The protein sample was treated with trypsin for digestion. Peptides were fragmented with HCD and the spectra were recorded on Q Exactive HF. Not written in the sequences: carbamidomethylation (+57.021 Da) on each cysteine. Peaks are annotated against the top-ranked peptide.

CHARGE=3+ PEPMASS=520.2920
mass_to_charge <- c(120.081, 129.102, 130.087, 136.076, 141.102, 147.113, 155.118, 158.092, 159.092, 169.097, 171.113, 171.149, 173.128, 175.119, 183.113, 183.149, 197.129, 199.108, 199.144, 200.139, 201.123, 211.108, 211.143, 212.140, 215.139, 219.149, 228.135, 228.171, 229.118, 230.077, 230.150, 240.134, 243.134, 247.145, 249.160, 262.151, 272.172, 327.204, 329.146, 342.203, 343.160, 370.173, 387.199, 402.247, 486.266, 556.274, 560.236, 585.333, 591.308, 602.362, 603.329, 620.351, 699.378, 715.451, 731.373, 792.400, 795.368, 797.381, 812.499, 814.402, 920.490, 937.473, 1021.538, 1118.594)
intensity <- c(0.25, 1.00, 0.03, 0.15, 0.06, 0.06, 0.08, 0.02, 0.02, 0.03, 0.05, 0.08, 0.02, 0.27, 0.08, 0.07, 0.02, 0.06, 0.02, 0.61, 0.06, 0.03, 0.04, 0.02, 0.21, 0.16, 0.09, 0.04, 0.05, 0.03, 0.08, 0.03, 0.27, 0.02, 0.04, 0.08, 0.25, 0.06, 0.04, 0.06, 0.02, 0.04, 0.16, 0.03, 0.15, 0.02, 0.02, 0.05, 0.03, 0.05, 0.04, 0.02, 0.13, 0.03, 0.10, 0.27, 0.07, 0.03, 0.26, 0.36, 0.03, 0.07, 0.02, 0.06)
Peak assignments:
175.119 → y(1)
792.400 → y(6)
920.490 → y(7)
1021.538 → y(8)
1118.594 → y(9)
243.134 → b(2)
342.203 → b(3)
158.092 → y(1)-NH3
387.199 → y(3)-NH3
215.139 → a(2)
327.204 → internal PTK
136.076 → Y immonium
ID: IEVVPTKPYQTQR
Conf.: almost certain, 99%
Bonds covered: 7 of 12
Stretches of unproven order: I1-E2, P8-Q12